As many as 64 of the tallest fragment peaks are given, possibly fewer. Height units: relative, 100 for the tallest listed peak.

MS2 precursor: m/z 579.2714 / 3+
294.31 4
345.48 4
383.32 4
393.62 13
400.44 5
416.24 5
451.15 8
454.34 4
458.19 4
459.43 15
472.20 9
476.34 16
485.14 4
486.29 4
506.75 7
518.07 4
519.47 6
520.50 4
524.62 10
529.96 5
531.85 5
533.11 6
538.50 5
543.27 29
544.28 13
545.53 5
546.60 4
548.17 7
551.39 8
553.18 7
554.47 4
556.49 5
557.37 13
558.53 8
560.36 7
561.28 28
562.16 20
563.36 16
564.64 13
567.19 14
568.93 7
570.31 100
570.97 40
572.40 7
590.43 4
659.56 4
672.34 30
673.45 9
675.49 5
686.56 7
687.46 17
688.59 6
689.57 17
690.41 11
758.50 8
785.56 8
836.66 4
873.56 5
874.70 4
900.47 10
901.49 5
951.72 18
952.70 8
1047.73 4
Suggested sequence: TRASC[Propionamide]VFDIEAC[Carbamidomethyl]HR - 70%
Peak labels:
416.24  b4
472.20  y3
476.34  b8++
543.27  y4
544.28  y4 13C
572.40  b5-H2O
590.43  b5
672.34  y5
673.45  y5 13C
785.56  y6
900.47  y7
901.49  y7 13C

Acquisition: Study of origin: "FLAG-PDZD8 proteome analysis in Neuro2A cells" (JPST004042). The biological material was derived from Mus musculus. The sample: strain: Neuro2A; material: cells; extract: anti-FLAG immunoprecipitate, SDS-PAGE separated. Peptides were produced with trypsin as the protease. Acquisition was done on LTQ Orbitrap. Low-resolution MS/MS; allow 0.5 m/z on fragment masses.